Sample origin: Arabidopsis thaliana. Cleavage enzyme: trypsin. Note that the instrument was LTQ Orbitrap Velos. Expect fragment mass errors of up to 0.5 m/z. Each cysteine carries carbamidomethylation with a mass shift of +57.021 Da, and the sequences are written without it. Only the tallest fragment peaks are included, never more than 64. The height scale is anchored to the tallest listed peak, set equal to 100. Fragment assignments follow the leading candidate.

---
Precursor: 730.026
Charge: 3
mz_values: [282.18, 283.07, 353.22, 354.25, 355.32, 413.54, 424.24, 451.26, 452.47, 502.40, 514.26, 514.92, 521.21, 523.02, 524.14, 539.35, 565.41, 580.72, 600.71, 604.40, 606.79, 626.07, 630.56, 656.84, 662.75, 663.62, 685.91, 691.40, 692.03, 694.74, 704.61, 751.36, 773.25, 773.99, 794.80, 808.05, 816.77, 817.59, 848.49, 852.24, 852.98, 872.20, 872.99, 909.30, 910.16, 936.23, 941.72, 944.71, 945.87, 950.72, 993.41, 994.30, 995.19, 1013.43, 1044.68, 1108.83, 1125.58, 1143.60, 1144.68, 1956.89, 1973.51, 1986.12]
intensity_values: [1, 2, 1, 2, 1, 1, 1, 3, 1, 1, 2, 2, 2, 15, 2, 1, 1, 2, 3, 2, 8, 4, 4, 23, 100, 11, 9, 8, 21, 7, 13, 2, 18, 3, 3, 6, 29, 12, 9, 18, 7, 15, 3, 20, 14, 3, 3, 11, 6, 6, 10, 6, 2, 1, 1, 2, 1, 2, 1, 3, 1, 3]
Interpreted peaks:
y3+ +YIR 451.26
y8++ 523.02
y9++ +Y 604.40
y11++ +SL 704.61
y12++ +H 773.25
y13++ +S 816.77
y14++ +A 852.24
y15++ +N 909.30
y16++ +A 944.71
y17++ +P 993.41
y17+++ 662.75
y18+++ +S 691.40
b11+ 1143.60
b17++ 950.72
b17-H2O++ 941.72
b11+ isotope 1144.68
ID: DSPANASHSLYPPRENYIR isolated at M+1, 99%
Mods: none
Cleavages seen: 12 of 18
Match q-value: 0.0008
Order not fixed by the main ion series: S9-L10, P12-N16, I18-R19